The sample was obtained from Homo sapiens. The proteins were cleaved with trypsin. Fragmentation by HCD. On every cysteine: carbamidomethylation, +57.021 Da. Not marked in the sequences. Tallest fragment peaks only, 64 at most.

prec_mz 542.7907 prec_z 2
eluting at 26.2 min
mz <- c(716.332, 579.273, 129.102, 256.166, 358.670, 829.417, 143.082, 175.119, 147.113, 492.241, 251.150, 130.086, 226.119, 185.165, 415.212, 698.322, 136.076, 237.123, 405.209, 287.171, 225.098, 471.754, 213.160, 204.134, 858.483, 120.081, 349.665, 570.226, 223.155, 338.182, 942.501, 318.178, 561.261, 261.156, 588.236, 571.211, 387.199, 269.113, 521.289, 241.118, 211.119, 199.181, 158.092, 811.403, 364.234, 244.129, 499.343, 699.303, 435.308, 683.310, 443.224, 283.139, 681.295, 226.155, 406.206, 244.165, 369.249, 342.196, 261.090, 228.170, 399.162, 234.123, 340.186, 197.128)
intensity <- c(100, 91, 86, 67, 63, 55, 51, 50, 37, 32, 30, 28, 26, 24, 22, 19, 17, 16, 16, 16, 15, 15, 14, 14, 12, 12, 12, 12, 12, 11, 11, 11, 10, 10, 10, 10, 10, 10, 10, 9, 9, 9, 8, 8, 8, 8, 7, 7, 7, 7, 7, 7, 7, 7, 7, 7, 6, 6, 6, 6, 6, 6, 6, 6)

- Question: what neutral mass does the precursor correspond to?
  The neutral mass is 1083.567 Da, from (m/z − 1.00728) × 2.

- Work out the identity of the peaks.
  147.113 [y1] | 261.156 [y2] | 318.178 [y3] | 405.209 [y4] | 492.241 [y5] | 579.273 [y6] | 716.332 [y7] | 358.670 [y7^2+] | 829.417 [y8] | 415.212 [y8^2+] | 942.501 [y9] | 471.754 [y9^2+] | 143.082 [b1] | 256.166 [b2] | 369.249 [b3] | 129.102 [y1-H2O] | 130.086 [y1-NH3] | 244.129 [y2-NH3] | 387.199 [y4-H2O] | 561.261 [y6-H2O] | 698.322 [y7-H2O] | 699.303 [y7-NH3] | 349.665 [y7-H2O^2+] | 811.403 [y8-H2O] | 406.206 [y8-H2O^2+] | 228.170 [a2] | 223.155 [internal LH-CO] | 225.098 [internal HS] | 251.150 [internal LH] | 338.182 [internal LHS] | 364.234 [internal ILH] | 399.162 [internal HSSS]

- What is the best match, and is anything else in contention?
  (+43.01)-VILHSSSGNK
Est. probability: 99%

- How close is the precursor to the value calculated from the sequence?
  Theory gives m/z 542.7909; the error is then -0.4 ppm.

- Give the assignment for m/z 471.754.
  m/z 471.754 = y9^2+; the last 9 residues (ILHSSSGNK), charge 2+.

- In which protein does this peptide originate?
  Structural maintenance of chromosomes flexible hinge domain-containing protein 1 (SMCHD1, A6NHR9), residues 750 to 759.

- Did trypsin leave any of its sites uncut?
  No missed cleavages.